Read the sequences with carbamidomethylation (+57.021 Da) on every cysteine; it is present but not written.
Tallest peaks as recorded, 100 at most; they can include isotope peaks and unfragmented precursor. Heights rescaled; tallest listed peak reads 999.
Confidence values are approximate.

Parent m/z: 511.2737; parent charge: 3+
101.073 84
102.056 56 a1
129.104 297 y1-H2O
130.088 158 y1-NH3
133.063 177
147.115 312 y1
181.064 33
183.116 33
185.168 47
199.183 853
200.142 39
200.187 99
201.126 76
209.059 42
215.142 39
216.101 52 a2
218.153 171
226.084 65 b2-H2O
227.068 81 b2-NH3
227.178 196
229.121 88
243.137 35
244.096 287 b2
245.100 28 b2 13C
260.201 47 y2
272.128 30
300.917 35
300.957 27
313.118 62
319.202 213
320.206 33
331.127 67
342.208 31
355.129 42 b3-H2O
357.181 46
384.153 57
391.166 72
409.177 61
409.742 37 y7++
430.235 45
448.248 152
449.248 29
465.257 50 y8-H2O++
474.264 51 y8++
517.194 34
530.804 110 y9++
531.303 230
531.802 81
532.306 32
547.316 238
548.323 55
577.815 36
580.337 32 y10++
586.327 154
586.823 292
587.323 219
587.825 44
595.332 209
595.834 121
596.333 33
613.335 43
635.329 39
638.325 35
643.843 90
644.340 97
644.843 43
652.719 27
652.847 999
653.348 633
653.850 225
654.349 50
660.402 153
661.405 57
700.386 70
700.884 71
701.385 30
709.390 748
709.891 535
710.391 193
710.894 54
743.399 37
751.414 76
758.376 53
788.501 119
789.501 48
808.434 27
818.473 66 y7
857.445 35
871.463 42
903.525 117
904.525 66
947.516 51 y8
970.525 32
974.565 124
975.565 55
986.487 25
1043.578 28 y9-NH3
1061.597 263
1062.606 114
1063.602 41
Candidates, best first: {"ENEVIEATKEEIK": "99%"}
Molecular formula: C65H110N16O26
Mass error: +14.1 ppm
Intensity explained: 15%
Backbone bonds with an ion: 7 of 12
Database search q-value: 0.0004
Taxon: Carnobacterium maltaromaticum
Measured neutral mass: 1530.799 Da
Order taken from the database: E1-N2, A7-E11
Likely also present: ILDQSADKIVETAK, charge 3, m/z 510.96; its peaks: y2 218.153, b2 227.178, y3 319.202, b3 342.208, y4 448.248, y5 547.316, y6 660.402, y7 788.501, b8 871.463, y8 903.525, y9 974.565, y10 1061.597

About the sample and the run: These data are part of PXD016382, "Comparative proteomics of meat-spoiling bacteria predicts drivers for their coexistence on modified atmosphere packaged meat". Sample conditions: material: bacterial cells; medium: meat simulation medium; time: exponential growth phase. Proteins were digested with trypsin. Note that the data were acquired on Q Exactive HF-X with HCD fragmentation.